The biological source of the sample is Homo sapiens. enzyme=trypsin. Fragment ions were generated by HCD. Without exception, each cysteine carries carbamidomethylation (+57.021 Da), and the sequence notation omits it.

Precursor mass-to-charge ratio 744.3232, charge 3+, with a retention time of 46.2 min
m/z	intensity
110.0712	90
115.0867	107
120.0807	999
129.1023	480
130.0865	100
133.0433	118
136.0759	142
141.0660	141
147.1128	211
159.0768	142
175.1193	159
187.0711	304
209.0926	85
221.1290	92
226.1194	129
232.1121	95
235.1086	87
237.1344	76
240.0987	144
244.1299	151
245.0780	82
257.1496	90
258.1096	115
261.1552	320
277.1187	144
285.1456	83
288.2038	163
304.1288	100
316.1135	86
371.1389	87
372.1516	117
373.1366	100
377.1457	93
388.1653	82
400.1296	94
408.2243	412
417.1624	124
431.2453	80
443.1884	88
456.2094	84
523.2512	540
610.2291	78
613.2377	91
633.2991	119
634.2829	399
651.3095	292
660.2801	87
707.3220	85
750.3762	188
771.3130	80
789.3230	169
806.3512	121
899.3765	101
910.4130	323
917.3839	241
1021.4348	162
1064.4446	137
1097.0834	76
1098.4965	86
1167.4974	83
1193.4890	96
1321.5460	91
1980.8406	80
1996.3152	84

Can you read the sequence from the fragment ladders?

From precursor m/z 744.3232 and charge 3+, the neutral mass comes to 2229.948 Da.

y series, read from the C-terminus, beginning at water plus a proton (19.018):
y1 147.1128: +128.0950 = K
y2 261.1552: +114.0424 = N
y3 408.2243: +147.0691 = F
y4 523.2512: +115.0269 = a mass that would fit D
y5 651.3095: +128.0583 = Q
y6 750.3762: +99.0667 = V
y7 910.4130: +160.0368 = C(+57.02)
y9 1167.4974: +257.0844 = a gap that may be C(+57.02) + P, or E + Q (this step gives no order)
From the last y ion up to MH+: 1063.46 = residues left unassigned

b ions read from the N-terminal end; the starting point is a proton (1.007):
b(n) 187.0711: +186.0638 = a gap that may be W, or A + D, or E + G (this step gives no order)
b(n) 316.1135: +129.0424 = E
b(n) 417.1624: +101.0489 = T
b(n) 660.2801: +243.1177 = a gap that may be D + K, or G + W, or R + S (this step gives no order)
b(n) 789.3230: +129.0429 = E
b(n) 917.3839: +128.0609 = Q
b(n) 1064.4446: +147.0607 = F
b(n) 1193.4890: +129.0444 = E
b(n) 1321.5460: +128.0570 = Q

That gives (186.0638 Da)ET(243.1177 Da)EQFEQCVQ(115.0269 Da)FNK; these steps do not settle the rest.

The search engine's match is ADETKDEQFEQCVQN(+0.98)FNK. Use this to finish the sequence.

186.0638 = AD (calculated 186.064)
243.1177 = KD (calculated 243.122)
115.0269 = N(+0.98) (calculated 115.027)
The peptide's calculated mass is 2229.948 Da.

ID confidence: 0.99
What each peak is: 120.0807 (Imm-F), 523.2512 (y4+), 129.1023 (y1-H2O+), 408.2243 (y3+), 634.2829 (y5-NH3+), 910.4130 (y7+), 261.1552 (y2+), 187.0711 (b2+), 651.3095 (y5+), 917.3839 (b8+), 147.1128 (y1+), 750.3762 (y6+), 789.3230 (b7+), 1021.4348 (y8-NH3+), 244.1299 (y2-NH3+), 240.0987 (internal EQ-H2O), 277.1187 (internal FE), 159.0768 (a2+), 1064.4446 (b9+), 417.1624 (b4+), 133.0433 (Imm-C(cam)), 258.1096 (internal EQ), 899.3765 (b8-H2O+), 130.0865 (y1-NH3+), 373.1366 (internal DEQ), 1193.4890 (b10+), 377.1457 (internal N(+0.98)FN), 1321.5460 (b11+), 660.2801 (b6+), 316.1135 (b3+), 1167.4974 (y9+), 245.0780 (internal DE), 388.1653 (internal QCV), 771.3130 (b7-H2O+)